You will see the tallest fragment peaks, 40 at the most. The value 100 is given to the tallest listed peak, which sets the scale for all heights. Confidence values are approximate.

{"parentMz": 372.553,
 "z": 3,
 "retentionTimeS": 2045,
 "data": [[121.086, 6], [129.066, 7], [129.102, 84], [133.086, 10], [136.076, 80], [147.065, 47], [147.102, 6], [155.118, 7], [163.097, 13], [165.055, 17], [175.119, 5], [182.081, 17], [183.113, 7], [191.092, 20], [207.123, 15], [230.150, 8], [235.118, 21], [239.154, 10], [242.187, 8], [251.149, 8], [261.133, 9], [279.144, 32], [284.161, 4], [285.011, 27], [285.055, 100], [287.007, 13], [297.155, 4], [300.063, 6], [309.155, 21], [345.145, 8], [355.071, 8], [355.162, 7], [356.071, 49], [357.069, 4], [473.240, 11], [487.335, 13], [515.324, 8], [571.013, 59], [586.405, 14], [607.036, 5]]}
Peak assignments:
182.081  y(1)
345.145  y(2)
473.240  y(3)
183.113  b(2)-NH3
284.161  b(3)-NH3
136.076  Imm-Y
First choice: KATTKIKYY (highly likely)
Chemical formula: C53H86N12O14 | Monoisotopic mass: 1114.6386 Da | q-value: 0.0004 | Source protein: B-cell scaffold protein with ankyrin repeats (BANK1, Q8NDB2) | Location: 272-280 | Observed mass: 1114.637 Da | Residues the ladder does not order: K1-I6

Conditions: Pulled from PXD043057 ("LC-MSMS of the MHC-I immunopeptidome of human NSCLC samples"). Sample species: Homo sapiens. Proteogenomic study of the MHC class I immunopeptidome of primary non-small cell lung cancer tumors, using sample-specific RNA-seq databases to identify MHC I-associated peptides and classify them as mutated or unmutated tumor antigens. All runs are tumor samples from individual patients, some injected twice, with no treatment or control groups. Sample details: material: lung tumor tissue; clinical group: non-small cell lung carcinoma; extract: MHC class I immunoprecipitation (W6/32), eluted peptides. Data were acquired on peptides that had not been treated with a protease. The instrument in this experiment was orbitrap.